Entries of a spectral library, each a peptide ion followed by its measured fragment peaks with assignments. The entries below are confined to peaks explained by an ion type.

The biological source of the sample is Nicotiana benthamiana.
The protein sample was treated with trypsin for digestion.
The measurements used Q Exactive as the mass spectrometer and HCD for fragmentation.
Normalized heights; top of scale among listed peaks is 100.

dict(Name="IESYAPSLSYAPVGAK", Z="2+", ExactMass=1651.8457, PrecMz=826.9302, peaks=[(197.128, 7, "internal-PV"), (201.122, 4, "y_2-17"), (215.139, 15, "a_2"), (223.107, 4, "internal-SY-28"), (243.133, 21, "b_2"), (251.102, 8, "internal-SY"), (254.150, 4, "internal-PVG"), (312.155, 11, "b_3-18"), (322.140, 8, "internal-SYA"), (330.166, 14, "b_3"), (362.134, 10, "internal-ESY-18"), (380.147, 6, "internal-ESY"), (471.290, 31, "y_5"), (475.219, 5, "b_4-18"), (542.330, 10, "y_6"), (545.301, 10, "y_11^2+"), (705.388, 5, "y_7"), (792.424, 13, "y_8"), (905.512, 6, "y_9"), (992.539, 7, "y_10"), (1089.590, 100, "y_11"), (1160.637, 23, "y_12"), (1410.726, 12, "y_14")])
How sure: 99%

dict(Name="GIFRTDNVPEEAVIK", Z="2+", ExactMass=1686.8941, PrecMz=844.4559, peaks=[(227.102, 19, "internal-PE"), (260.196, 60, "y_2"), (356.145, 42, "internal-PEE"), (427.184, 27, "internal-PEEA"), (430.298, 11, "y_4"), (526.250, 10, "internal-PEEAV"), (629.803, 30, "b_11^2+"), (665.325, 34, "b_12^2+"), (690.357, 19, "b_6"), (785.440, 21, "y_7"), (804.402, 10, "b_7"), (875.474, 17, "a_8"), (903.465, 100, "b_8"), (998.550, 13, "y_9"), (1129.569, 21, "b_10"), (1258.602, 19, "b_11"), (1329.649, 52, "b_12"), (1400.718, 26, "a_13"), (1428.708, 78, "b_13"), (1541.790, 26, "b_14")])
How sure: 99%

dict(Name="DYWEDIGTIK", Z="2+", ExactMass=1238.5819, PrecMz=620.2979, peaks=[(159.091, 79, "immonium W"), (201.123, 9, "internal-DI-28"), (229.117, 6, "internal-DI"), (251.102, 100, "a_2"), (260.196, 11, "y_2"), (279.098, 11, "b_2"), (361.245, 5, "y_3"), (418.265, 12, "y_4"), (431.157, 6, "internal-WED"), (472.739, 20, "y_8-17^2+"), (531.349, 18, "y_5"), (646.375, 25, "y_6"), (757.413, 10, "y_7-18"), (775.418, 52, "y_7"), (961.495, 46, "y_8")])
How sure: 99%

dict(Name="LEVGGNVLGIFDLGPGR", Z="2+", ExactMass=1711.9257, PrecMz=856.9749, peaks=[(171.112, 11, "internal-LG"), (175.118, 20, "y_1"), (201.122, 15, "internal-EV-28"), (215.138, 25, "a_2"), (229.094, 9, "internal-GGN"), (229.117, 16, "internal-EV"), (243.133, 56, "b_2"), (328.161, 13, "internal-VGGN"), (342.205, 8, "b_3"), (386.215, 22, "y_4"), (499.303, 34, "y_5"), (553.257, 8, "b_6-17"), (652.334, 9, "b_7-17"), (669.364, 12, "b_7"), (761.398, 37, "y_7"), (874.477, 13, "y_8"), (931.497, 87, "y_9"), (1044.581, 100, "y_10"), (1143.642, 15, "y_11"), (1314.706, 15, "y_13"), (1354.715, 11, "y_14-17"), (1371.726, 40, "y_14"), (1470.785, 16, "y_15")])
How sure: 90%

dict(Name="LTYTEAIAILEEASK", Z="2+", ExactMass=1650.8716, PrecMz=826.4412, peaks=[(185.128, 22, "internal-AI"), (187.143, 28, "a_2"), (197.128, 40, "b_2-18"), (215.139, 44, "b_2"), (237.122, 20, "internal-TY-28"), (265.117, 22, "internal-TY"), (360.194, 22, "b_3-18"), (563.270, 23, "y_5"), (676.354, 45, "y_6"), (789.430, 49, "y_7"), (860.469, 100, "y_8"), (973.553, 37, "y_9"), (1044.592, 50, "y_10"), (1173.636, 53, "y_11"), (1274.671, 47, "y_12")])
How sure: 99%